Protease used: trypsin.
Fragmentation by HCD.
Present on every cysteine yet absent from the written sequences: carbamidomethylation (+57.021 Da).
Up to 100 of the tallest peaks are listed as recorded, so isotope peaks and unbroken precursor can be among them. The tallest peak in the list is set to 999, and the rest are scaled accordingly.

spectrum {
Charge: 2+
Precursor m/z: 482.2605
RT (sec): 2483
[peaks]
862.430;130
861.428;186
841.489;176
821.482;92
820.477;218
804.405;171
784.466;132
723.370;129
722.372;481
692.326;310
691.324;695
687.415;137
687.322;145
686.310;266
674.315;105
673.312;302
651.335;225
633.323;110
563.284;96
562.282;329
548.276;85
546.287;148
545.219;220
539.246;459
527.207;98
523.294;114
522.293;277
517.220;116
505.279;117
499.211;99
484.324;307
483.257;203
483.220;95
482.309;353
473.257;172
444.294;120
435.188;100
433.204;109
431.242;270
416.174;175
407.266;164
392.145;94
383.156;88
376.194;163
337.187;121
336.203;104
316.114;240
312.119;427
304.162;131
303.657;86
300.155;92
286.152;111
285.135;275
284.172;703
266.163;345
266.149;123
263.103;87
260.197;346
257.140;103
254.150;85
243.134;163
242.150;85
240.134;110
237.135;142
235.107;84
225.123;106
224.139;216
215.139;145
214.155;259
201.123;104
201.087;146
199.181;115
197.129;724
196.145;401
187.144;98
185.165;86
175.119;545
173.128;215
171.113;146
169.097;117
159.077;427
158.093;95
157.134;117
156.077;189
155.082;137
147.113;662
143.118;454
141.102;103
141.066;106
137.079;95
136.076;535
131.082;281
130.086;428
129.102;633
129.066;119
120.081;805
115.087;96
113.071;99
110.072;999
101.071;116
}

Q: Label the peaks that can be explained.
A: 147.11 is y1; 260.20 is y2; 407.27 is y3; 522.29 is y4; 651.34 is y5; 722.37 is y6; 242.15 is b2; 129.10 is y1-H2O; 130.09 is y1-NH3; 633.32 is y5-H2O; 224.14 is b2-H2O; 225.12 is b2-NH3; 539.25 is b5-H2O; 686.31 is b6-H2O; 101.07 is a1; 214.16 is a2; 473.26 is precursor-H2O++; 316.11 is AED internal; 392.15 is EDF internal; 120.08 is Imm-F; 523.29 is y4 isotope; 723.37 is y6 isotope

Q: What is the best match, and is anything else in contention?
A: QLAEDFLK, high, 99%

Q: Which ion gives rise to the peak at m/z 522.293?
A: The identity of the m/z 522.293 peak is y4: the last 4 residues (DFLK), charge 1+.